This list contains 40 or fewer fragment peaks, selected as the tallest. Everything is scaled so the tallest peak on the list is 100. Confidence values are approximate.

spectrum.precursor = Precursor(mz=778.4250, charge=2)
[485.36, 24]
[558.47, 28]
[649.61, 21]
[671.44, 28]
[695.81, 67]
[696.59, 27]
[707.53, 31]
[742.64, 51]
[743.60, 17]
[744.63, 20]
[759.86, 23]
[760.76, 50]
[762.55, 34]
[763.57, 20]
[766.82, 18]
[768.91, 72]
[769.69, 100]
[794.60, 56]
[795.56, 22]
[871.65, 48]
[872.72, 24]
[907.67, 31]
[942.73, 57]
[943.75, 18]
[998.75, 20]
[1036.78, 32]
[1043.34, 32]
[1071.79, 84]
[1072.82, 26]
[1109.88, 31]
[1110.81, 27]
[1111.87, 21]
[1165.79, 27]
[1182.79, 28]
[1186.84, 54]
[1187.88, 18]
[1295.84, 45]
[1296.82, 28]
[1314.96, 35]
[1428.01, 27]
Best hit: KLQDEAEALIQAAR
Confidence in the match: 0.99
PTMs: none
Elemental formula: C66H114N20O23
Calculated mass: 1554.8366 Da
Precursor mass error: -0.7 ppm
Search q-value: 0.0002
Order not fixed by the main ion series: A8-L9, I10-R14
Interpreted peaks: b4 at 485.36 | y5 at 558.47 | y7 at 742.64 | y7 iso1 at 743.60 | precursor-H2O++ at 769.69 | y8 at 871.65 | y8 iso1 at 872.72 | y9 at 942.73 | y9 iso1 at 943.75 | b9 at 998.75 | y10 at 1071.79 | y10 iso1 at 1072.82 | y11 at 1186.84 | y11 iso1 at 1187.88 | y12 at 1314.96 | y13 at 1428.01

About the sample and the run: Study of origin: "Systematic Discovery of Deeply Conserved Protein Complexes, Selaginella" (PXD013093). This sample is of Selaginella moellendorffii origin. Recorded for this sample: run type: fraction series; material: green tissue; extract: native protein extract, size exclusion chromatography; fraction: SEC fraction 05. Proteins were proteolysed with trypsin. MS/MS acquired on Orbitrap Fusion Lumos. Fragment tolerance: 0.5 m/z.